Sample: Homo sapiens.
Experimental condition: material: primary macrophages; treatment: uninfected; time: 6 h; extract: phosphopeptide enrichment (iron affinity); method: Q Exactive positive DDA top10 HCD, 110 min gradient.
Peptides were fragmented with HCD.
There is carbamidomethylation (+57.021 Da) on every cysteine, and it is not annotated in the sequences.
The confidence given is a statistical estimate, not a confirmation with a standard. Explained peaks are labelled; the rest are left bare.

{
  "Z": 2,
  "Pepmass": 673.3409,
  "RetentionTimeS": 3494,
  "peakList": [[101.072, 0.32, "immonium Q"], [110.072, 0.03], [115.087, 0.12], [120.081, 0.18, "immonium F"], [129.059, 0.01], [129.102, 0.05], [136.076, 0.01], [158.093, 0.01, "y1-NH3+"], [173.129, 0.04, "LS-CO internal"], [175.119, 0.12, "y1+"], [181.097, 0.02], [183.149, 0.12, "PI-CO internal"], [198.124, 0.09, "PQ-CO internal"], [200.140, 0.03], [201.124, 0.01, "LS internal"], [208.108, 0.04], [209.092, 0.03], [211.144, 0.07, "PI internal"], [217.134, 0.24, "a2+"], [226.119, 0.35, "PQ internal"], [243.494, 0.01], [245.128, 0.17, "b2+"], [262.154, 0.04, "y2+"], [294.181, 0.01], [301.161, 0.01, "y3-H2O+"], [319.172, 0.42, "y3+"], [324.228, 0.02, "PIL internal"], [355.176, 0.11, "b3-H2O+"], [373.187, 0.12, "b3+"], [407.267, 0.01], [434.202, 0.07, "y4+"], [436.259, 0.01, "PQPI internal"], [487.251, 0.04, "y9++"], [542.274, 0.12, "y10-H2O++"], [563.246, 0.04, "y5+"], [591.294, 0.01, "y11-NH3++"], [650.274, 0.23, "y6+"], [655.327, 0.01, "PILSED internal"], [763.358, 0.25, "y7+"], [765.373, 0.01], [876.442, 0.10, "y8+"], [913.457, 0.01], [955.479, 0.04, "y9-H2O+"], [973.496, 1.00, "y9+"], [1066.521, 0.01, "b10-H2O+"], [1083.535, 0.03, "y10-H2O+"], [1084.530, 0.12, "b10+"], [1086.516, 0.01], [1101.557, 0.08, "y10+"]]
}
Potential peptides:
1. FPQPILSEDGSR [0.99]
Modified residues: none
Precursor error: -0.1 ppm
Explained intensity: 92%
Bond coverage: 10 of 11
Source protein: Myoferlin (MYOF, Q9NZM1)
Location: 1686-1697
Organism: Homo sapiens
Measured neutral mass: 1344.667 Da